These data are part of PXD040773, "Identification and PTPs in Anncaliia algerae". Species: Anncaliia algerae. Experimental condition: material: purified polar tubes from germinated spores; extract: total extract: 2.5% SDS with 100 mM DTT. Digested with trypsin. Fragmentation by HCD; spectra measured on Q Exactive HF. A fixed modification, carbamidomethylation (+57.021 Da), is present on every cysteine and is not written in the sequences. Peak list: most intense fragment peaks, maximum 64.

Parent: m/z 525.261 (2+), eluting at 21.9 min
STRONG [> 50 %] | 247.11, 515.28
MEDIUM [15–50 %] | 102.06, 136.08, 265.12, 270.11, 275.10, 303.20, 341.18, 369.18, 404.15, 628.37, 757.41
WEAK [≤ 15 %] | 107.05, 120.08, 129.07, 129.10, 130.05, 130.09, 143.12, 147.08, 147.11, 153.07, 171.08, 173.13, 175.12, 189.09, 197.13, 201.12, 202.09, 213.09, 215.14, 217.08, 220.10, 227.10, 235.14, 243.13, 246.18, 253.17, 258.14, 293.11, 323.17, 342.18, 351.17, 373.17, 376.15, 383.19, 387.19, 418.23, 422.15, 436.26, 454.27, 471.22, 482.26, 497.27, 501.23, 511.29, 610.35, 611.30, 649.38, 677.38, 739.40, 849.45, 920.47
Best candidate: EYELPDGVK
Confidence: confident, 99%
Modified residues: none
Monoisotopic mass: 1048.5077 Da
Share of listed intensity explained: 70%
Cleavages seen: 8 of 8
Protein: Actin-2 (H312_02253, A0A059F032)
Taxon: Anncaliia algerae
Precursor neutral mass: 1048.507 Da
Peaks accounted for: 102.06: a1, 129.10: y1-H2O, 130.09: y1-NH3, 136.08: imm. Y, 147.11: y1, 213.09: int(PD), 215.14: int(EL-CO), 243.13: int(EL), 246.18: y2, 258.14: y5 2+, 265.12: a2, 270.11: int(PDG), 275.10: b2-H2O, 293.11: b2, 303.20: y3, 369.18: int(PDGV), 383.19: int(LPDG), 404.15: b3-H2O, 418.23: y4, 422.15: b3, 497.27: y5-H2O, 515.28: y5, 610.35: y6-H2O, 628.37: y6, 739.40: y7-H2O, 757.41: y7, 920.47: y8